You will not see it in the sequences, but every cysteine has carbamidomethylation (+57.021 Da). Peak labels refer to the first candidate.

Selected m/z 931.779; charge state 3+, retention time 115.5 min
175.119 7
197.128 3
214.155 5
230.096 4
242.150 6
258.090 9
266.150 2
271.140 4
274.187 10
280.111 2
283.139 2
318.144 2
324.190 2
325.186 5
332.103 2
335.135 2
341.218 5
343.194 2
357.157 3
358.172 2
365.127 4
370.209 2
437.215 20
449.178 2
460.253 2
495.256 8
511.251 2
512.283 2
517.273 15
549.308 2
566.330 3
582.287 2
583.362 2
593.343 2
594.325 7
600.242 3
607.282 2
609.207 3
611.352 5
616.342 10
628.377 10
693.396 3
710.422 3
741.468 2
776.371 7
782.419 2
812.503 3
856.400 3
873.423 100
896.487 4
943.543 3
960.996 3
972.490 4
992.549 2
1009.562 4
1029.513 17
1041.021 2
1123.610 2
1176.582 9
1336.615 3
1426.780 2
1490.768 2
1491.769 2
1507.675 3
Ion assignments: 175.119 y(1), 197.128 VP internal, 214.155 a(2), 230.096 PC-CO internal, 242.150 b(2), 258.090 PC internal, 271.140 VNG internal, 274.187 y(2), 324.190 b(3)-NH3, 332.103 GNC internal, 335.135 YGN internal, 341.218 b(3), 357.157 VPC internal, 365.127 CFG internal, 370.209 VNGV internal, 437.215 y(8)²⁺, 460.253 y(4), 495.256 b(5)-NH3, 512.283 b(5), 517.273 y(5), 593.343 b(6)-H2O, 594.325 b(6)-NH3, 600.242 PCVGGE internal, 611.352 b(6), 616.342 y(6), 693.396 b(7)-NH3, 710.422 b(7), 776.371 y(7), 856.400 y(8)-NH3, 873.423 y(8), 896.487 b(9), 972.490 y(9), 992.549 b(10)-NH3, 1009.562 b(10), 1029.513 y(10), 1123.610 b(12), 1176.582 y(11), 1336.615 y(12), 1507.675 y(14)
What it could be:
- QLVNGVVEGIGGYGNCFGVPCVGGEVR, strong, 90%
Molecular formula: C120H189N35O38S2
Theoretical neutral mass: 2792.3374 Da
Backbone bonds with an ion: 20 of 26
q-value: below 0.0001
From protein: Phosphoribosylformylglycinamidine synthase subunit PurL (purL, Q5LS98)
Organism: Ruegeria pomeroyi
Observed mass: 2792.315 Da
Residues the ladder does not order: Q1-L2, N4-G5, E8-G9, G14-N15, G24-E25
Apparently also in the isolation window: AGITANAICPGYIATEM(ox)VMAIPEKVR, 3+, precursor 931.48. Ions: 343.194 b(4), 628.377 y(5), 812.503 y(7), 943.543 y(8), 1490.768 y(13)

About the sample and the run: Species in the dataset: Alteromonas macleodii and Ruegeria pomeroyi DSS-3. The digesting enzyme was trypsin. MS used: Orbitrap Fusion.